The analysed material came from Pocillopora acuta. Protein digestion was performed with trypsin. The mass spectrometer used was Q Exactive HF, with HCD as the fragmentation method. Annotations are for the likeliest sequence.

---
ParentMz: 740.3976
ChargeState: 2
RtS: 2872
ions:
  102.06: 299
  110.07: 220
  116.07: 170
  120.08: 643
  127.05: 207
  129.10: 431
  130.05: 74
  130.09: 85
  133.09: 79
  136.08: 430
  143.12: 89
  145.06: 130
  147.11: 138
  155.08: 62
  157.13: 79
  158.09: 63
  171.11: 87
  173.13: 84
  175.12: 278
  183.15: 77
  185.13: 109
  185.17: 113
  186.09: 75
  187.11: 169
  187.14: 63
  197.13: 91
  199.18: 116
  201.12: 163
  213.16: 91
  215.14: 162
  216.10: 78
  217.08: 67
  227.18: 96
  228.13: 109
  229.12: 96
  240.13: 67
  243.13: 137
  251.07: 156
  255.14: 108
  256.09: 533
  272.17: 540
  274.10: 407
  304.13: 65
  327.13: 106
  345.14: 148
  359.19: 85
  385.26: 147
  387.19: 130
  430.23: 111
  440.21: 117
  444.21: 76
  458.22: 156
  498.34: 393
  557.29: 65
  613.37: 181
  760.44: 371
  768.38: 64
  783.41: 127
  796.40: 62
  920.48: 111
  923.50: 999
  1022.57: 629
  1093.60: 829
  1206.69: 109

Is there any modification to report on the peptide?
Nope.

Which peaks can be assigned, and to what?
y1 +R 175.12; y2 +P 272.17; y3 +I 385.26; y4 +L 498.34; y5 +D 613.37; y6 +F 760.44; y7 +Y 923.50; y8 +V 1022.57; y9 +A 1093.60; y10 +I 1206.69; b2 +GS 145.06; b3 +E 274.10; b4 +I 387.19; b5 +A 458.22; b6 +V 557.29; y1-NH3 158.09; y2-NH3 255.14; b2-H2O 127.05; b3-H2O 256.09; b5-H2O 440.21; a4 359.19; a5 430.23; internal AV-CO 143.12; internal IA-CO 157.13; internal AV 171.11; internal IA 185.13; internal LI-CO 199.18; internal DL-CO 201.12; internal EI-CO 215.14; internal SE 217.08; internal LI 227.18; internal DL 229.12; internal EI 243.13; imm. E 102.06; imm. F 120.08; imm. Y 136.08

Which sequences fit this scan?
1) GSEIAVYFDLIPR (99%)

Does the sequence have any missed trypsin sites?
There are none.

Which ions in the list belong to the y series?
y1, y2, y3, y4, y5, y6, y7, y8, y9 and y10.

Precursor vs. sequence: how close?
The calculated m/z equals 740.3957; accordingly, the error equals +2.5 ppm.

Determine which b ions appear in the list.
b2, b3, b4, b5 and b6.